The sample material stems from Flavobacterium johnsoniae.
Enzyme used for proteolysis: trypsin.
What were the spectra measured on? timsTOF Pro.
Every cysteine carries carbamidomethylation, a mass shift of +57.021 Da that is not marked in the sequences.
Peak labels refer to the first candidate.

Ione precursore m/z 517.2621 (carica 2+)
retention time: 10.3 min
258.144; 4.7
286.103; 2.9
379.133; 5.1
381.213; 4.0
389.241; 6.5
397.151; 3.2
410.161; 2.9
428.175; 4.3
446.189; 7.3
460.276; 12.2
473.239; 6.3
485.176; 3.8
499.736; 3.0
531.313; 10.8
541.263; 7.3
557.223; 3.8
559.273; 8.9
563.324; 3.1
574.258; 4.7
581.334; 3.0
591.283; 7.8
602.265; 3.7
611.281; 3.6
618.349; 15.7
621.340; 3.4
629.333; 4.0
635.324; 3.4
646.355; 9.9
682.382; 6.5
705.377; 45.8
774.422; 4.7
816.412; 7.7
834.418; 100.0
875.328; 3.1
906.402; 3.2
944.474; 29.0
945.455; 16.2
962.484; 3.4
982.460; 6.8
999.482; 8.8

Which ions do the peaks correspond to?
389.241 → y3 +IEK
460.276 → y4 +A
531.313 → y5 +A
618.349 → y6 +S
705.377 → y7 +S
834.418 → y8 +E
962.484 → y9 +Q
574.258 → b6
258.144 → y2-H2O
816.412 → y8-H2O
944.474 → y9-H2O
945.455 → y9-NH3
473.239 → y9-NH3++
557.223 → b6-NH3

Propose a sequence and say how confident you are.
AQESSAAIEK
Estimated probability: 99%